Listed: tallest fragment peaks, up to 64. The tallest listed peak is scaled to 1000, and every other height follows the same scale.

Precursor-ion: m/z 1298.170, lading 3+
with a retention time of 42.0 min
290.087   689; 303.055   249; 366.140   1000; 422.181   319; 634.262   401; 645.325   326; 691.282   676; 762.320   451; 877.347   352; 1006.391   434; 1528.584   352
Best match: IEPPTS[Phospho]YVSDGC[Carbamidomethyl]ADGEESDC[Carbamidomethyl]LTEYEEDAGPDC[Carbamidomethyl]SR at M+2
Assignment confidence: 0.15
Next best: IEPPTSYVS[Phospho]DGC[Carbamidomethyl]ADGEESDC[Carbamidomethyl]LTEYEEDAGPDC[Carbamidomethyl]SR at M+2 - 0.15; IEPPTSYVSDGC[Carbamidomethyl]ADGEES[Phospho]DC[Carbamidomethyl]LTEYEEDAGPDC[Carbamidomethyl]SR at M+2 - 0.10; IEPPTSY[Phospho]VSDGC[Carbamidomethyl]ADGEESDC[Carbamidomethyl]LTEYEEDAGPDC[Carbamidomethyl]SR at M+2 - 0.10
Localization is not certain.
Precursor neutral mass: 3891.488 Da (M+2 peak)
Explained peaks, assuming the first:
y3+: 422.181
y5+: 634.262
y6+: 691.282
y7+: 762.320
y8+: 877.347
y9+: 1006.391
y13+: 1528.584

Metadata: Species sampled: Homo sapiens. The study examines how the DNA double strand break inducer etoposide changes phosphorylation of the NF-kB subunit RelA and its binding partners over time in U2OS cells. HA-RelA was immunoprecipitated from cells treated with etoposide for 30, 60 or 120 min or with DMSO vehicle, with three biological replicates each. Phosphopeptides were then quantified label-free. Enzymatic digestion was performed using trypsin. The instrument was Q Exactive HF, and the fragmentation method was HCD.